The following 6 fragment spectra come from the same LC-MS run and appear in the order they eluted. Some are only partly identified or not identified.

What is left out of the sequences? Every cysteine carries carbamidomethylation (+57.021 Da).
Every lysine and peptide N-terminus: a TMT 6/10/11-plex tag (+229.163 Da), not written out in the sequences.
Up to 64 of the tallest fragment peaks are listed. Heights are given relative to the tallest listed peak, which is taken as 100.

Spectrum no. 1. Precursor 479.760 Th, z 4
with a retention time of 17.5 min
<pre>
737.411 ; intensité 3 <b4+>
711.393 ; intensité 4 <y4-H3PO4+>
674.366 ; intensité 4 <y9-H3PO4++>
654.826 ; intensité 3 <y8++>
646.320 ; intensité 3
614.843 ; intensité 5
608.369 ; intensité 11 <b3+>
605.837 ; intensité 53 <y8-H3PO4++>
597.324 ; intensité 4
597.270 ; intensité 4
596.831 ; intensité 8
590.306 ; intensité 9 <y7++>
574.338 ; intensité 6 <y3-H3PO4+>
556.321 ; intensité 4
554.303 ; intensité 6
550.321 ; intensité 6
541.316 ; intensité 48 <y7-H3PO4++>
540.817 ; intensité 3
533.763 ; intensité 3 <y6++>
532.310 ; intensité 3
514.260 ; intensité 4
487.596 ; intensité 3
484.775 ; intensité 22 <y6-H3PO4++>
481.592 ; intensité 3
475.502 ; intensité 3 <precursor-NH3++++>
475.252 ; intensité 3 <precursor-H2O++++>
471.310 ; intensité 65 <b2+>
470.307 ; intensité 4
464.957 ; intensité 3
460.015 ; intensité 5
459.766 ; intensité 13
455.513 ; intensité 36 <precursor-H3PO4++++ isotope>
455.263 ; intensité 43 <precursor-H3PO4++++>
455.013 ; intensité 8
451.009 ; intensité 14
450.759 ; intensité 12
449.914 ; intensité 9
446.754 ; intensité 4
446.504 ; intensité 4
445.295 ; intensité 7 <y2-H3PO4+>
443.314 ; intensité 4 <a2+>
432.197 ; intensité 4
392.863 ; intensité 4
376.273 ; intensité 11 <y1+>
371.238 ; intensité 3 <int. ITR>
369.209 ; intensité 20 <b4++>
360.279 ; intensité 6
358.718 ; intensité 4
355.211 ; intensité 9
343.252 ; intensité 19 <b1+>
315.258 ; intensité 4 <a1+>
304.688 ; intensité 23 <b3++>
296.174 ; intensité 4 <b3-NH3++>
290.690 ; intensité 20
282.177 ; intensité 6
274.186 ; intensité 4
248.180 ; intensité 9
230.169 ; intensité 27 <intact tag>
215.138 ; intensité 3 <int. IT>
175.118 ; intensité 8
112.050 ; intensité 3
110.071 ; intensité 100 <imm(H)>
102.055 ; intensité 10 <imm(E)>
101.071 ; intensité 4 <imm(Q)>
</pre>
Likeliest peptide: LQHEITRHES[Phospho]K
Posterior probability: 95%
Could also be: none found
Elemental formula: C74[13C]8H137N22[15N]2O26P; From protein: ATPase inhibitor B, mitochondrial (atp5if1b, Q1LYB6)

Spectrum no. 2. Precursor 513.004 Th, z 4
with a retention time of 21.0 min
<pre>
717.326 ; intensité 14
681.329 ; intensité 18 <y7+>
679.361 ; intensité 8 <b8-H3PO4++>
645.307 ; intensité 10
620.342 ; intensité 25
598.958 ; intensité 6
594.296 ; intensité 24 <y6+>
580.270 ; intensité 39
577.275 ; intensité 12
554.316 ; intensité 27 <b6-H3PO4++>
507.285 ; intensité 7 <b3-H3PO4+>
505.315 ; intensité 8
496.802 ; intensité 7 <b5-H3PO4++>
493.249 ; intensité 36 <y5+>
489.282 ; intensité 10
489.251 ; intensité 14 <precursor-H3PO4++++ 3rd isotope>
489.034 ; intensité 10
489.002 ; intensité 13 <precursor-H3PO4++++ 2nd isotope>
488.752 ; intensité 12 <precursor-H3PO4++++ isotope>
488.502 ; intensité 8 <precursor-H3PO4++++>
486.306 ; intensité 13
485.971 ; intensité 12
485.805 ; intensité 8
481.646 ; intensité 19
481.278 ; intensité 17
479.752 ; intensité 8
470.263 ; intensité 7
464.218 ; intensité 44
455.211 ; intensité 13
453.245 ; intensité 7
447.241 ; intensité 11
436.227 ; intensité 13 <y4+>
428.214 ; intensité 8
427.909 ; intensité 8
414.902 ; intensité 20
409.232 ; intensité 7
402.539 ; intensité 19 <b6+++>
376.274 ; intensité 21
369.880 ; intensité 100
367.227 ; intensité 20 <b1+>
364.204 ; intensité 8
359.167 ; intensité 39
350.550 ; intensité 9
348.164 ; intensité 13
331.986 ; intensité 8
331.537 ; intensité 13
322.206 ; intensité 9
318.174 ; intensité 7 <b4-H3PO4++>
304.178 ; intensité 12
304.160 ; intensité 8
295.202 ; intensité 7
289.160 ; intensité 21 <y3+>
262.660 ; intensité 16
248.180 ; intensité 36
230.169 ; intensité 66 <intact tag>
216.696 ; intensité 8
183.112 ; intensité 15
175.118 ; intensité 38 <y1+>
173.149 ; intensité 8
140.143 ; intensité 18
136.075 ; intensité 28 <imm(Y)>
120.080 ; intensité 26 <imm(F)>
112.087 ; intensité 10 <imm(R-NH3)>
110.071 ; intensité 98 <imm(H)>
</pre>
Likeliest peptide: HAS[Phospho]QKDYSTGFGGR
Posterior probability: 99%
Could also be: none found
Elemental formula: C80[13C]8H136N23[15N]2O29P; From protein: Src substrate cortactin (cttn, A0AB13ABE6)

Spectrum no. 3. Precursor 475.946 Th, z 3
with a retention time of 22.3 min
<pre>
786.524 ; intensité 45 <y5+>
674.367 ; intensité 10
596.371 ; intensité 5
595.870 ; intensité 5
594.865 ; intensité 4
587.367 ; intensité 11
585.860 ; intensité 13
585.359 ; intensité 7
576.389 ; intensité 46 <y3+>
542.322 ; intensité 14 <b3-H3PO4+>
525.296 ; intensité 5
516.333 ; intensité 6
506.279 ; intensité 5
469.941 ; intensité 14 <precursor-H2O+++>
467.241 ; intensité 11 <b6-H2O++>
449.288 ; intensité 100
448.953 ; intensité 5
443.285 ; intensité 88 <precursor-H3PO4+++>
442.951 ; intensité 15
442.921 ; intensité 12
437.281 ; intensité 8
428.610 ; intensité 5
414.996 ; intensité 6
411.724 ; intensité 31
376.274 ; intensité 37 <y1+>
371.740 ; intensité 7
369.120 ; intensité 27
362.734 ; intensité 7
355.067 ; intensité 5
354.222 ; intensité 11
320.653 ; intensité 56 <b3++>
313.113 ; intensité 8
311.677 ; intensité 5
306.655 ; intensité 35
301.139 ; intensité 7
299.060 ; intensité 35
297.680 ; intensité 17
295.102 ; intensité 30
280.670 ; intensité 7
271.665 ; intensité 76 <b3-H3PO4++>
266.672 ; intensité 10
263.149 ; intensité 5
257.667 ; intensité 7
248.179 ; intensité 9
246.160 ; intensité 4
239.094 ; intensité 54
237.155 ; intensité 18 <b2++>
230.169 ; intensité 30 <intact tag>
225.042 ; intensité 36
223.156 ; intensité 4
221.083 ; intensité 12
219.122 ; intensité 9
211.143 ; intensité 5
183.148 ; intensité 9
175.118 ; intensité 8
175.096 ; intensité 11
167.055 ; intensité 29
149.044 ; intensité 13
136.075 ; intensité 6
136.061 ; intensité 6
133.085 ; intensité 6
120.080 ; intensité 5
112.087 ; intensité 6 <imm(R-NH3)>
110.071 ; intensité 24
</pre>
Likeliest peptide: SRS[Phospho]PITVK
Posterior probability: 90%
Could also be: none found
Elemental formula: C54[13C]8H111N14[15N]2O19P; From protein: Novel protein containing BTB/POZ domain (zbtb12.2, Q1LWQ5)

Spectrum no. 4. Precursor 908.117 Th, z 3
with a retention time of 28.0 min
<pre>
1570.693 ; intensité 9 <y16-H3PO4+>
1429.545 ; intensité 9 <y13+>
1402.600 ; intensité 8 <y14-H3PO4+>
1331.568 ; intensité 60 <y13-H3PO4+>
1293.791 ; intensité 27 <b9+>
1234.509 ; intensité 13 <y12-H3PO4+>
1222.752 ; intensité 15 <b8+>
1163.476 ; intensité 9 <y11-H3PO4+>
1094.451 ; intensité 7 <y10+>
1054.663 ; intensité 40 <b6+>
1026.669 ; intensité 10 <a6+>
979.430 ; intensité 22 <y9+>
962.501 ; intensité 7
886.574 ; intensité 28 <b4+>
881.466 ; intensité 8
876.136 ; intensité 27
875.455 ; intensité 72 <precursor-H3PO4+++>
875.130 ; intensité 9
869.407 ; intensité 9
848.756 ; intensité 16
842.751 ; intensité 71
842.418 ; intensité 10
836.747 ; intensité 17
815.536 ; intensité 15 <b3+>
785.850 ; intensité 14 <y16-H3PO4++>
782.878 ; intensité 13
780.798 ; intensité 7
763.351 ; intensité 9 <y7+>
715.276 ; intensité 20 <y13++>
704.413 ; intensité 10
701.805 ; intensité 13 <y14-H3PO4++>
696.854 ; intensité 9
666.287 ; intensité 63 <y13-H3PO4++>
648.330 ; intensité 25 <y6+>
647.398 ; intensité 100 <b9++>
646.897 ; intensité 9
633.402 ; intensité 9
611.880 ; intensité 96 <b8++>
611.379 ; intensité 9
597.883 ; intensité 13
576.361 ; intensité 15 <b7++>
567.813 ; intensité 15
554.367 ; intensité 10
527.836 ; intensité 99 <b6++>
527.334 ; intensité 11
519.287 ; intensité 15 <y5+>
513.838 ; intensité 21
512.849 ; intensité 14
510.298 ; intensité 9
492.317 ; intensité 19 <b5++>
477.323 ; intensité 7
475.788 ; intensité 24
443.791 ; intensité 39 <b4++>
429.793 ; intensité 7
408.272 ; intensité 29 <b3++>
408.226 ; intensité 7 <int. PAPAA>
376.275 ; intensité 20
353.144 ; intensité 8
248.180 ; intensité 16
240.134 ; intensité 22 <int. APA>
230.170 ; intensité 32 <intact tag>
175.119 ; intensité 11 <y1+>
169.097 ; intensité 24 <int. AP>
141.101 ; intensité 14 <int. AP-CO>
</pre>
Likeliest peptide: KVEAPAPAAPAS[Phospho]DSEDEGSLSR
Posterior probability: 99%
Could also be: none found
Elemental formula: C106[13C]8H187N28[15N]2O44P; From protein: Eukaryotic translation initiation factor 5B (eif5b, A0A8M1QHW9)

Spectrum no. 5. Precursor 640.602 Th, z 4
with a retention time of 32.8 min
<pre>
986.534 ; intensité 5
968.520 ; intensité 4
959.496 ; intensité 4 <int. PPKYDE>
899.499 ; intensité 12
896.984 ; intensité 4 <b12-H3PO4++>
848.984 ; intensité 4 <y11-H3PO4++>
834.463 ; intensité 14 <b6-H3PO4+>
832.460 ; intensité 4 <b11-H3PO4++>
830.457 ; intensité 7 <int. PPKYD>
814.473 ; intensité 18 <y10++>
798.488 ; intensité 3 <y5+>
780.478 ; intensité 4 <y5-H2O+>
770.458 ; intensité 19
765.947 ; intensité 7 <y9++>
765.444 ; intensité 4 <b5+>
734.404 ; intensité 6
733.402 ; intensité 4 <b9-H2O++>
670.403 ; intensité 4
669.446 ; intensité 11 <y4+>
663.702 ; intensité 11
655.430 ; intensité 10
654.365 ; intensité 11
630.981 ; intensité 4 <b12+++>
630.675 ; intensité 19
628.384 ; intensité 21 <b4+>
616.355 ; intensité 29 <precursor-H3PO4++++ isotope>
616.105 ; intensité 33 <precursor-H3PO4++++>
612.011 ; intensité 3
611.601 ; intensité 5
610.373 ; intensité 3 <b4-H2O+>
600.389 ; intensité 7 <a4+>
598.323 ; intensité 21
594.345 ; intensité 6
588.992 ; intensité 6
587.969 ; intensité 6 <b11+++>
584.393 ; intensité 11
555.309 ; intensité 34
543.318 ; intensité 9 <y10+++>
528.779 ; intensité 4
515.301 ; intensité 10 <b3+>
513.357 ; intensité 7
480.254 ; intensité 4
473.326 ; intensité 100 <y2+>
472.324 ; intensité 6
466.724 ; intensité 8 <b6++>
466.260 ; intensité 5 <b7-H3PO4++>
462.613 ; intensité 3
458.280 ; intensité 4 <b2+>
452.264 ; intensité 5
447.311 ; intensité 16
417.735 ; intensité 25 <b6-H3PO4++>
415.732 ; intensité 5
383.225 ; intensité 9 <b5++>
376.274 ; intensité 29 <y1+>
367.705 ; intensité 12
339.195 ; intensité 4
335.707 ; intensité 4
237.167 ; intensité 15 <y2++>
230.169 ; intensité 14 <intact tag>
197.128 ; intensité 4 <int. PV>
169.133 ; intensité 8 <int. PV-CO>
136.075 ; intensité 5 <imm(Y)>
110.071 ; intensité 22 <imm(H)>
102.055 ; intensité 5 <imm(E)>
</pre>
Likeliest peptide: VEGIHS[Phospho]PPKYDEPVPK
Posterior probability: 99%
Could also be: none found
Elemental formula: C106[13C]12H187N23[15N]3O34P

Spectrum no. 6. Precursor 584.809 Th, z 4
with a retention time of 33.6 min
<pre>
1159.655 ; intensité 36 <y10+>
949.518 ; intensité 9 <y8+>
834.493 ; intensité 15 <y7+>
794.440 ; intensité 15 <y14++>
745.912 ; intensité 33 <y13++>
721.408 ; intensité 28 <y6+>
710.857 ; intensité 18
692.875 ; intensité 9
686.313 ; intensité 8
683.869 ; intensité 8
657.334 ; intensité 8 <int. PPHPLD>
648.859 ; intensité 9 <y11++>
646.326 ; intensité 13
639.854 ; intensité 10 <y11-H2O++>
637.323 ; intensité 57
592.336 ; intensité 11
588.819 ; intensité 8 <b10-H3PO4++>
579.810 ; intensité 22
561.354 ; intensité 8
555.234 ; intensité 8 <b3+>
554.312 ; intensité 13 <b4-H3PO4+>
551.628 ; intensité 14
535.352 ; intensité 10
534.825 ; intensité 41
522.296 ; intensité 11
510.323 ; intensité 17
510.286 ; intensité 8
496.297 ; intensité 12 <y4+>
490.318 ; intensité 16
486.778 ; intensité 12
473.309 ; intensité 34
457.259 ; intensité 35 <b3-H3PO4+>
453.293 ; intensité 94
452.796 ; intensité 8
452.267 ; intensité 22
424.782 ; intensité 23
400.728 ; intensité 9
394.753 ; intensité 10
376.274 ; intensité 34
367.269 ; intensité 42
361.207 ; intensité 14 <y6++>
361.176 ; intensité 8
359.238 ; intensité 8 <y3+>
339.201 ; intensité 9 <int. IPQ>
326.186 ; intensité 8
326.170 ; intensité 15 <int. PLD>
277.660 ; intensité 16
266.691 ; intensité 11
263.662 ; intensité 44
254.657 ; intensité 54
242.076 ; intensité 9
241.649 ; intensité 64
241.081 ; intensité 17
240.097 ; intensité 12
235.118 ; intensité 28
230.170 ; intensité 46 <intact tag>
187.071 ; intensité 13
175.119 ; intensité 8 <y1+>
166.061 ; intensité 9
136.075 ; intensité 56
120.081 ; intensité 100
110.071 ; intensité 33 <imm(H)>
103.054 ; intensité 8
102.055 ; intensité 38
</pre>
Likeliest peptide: GTS[Phospho]PPPPPHPLDIPQHLAR
Posterior probability: 80%
Could also be: GT[Phospho]SPPPPPHPLDIPQHLAR (prob. 15%)
Positional isomers that this scan does not fully resolve.
From protein: Protein ITPRID2 isoform X1 (itprid2, A0AC58GHL7)

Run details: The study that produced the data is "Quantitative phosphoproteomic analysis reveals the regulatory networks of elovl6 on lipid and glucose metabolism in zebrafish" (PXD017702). Species: Danio rerio. Experimental condition: material: liver; extract: IMAC phosphopeptide enrichment; tmt mix: wild type and elovl6 knockout livers. The proteins were cleaved with trypsin. Mass spectrometer: Q Exactive Plus. Fragmentation method: HCD.